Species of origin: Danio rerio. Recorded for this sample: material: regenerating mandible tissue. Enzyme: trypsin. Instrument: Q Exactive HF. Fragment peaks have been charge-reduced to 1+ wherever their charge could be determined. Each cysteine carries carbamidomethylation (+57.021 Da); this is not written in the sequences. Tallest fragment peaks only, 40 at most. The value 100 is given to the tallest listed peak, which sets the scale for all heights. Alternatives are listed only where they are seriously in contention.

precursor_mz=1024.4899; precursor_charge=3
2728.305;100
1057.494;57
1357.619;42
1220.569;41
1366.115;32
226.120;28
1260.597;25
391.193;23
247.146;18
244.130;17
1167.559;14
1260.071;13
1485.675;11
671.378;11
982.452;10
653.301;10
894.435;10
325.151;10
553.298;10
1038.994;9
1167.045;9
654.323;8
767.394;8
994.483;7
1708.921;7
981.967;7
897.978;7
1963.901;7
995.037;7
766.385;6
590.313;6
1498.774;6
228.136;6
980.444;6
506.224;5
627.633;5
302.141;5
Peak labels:
y3+ +TDR 391.193
y4+ +D 506.224
y6+ +LF 766.385
y7+ +Q 894.435
y8+ +Y 1057.494
y9+ +Y 1220.569
y10+ +H 1357.619
y11+ +Q 1485.675
y16++ 981.967
y19++ +EQI 1167.045
y20++ +W 1260.071
b5+ 553.298
b3-H2O+ 325.151
int(VQ) 228.136
int(DK) 244.130
int(FV) 247.146
int(PIWEQ) 654.323
Interpretation: [Acetyl]-GDKPIWEQIGSSFVQHYYQLFDTDR - probable, 95%
Chemical formula: C141H199N35O43; Mass error: +0.6 ppm; Matched intensity: 49%; From protein: Nuclear transport factor 2 isoform X1 (nutf2, A0AC58HTA0); Species: Danio rerio